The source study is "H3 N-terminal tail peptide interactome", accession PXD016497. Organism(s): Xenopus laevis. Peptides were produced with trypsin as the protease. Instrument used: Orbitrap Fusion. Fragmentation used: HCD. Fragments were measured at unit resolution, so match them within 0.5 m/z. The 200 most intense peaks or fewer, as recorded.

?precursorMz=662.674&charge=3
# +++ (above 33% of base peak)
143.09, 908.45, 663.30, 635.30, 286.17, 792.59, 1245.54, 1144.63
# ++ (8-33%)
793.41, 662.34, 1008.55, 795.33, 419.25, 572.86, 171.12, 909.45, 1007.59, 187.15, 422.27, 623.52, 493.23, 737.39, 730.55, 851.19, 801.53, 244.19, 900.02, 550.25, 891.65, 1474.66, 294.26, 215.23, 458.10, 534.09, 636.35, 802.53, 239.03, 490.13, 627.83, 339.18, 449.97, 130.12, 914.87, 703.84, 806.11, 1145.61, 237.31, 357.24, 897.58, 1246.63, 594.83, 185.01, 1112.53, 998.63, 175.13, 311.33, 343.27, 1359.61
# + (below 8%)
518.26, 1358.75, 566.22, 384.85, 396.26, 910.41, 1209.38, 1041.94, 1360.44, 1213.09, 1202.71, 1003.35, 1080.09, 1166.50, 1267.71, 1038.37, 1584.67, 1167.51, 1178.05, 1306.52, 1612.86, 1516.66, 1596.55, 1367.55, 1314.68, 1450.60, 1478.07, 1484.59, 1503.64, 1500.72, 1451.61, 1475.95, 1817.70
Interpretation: GLDVQDITHVLNFDFPR (99%)
Formula: C90H136N24O27
Source protein: RNA helicase (ddx43.L, A0A8J1KNZ3)
Residues: 566-582
Taxon: Xenopus laevis
Observed mass: 1985.000 Da
What each peak is:
mz,ion
143.09,a2
908.45,y7
286.17,b3
792.59,y13-H2O 2+
1245.54,y10
1144.63,y9
795.33,y6
419.25,y3
572.86,y9 2+
171.12,b2
909.45,y7 isotope
1007.59,y8
623.52,y10 2+
737.39,y12 2+
851.19,y14 2+
801.53,y13 2+
490.13,b9 2+
1145.61,y9 isotope
357.24,a4
897.58,b16-H2O 2+
1246.63,y10 isotope
175.13,y1
1359.61,y11 isotope
1358.75,y11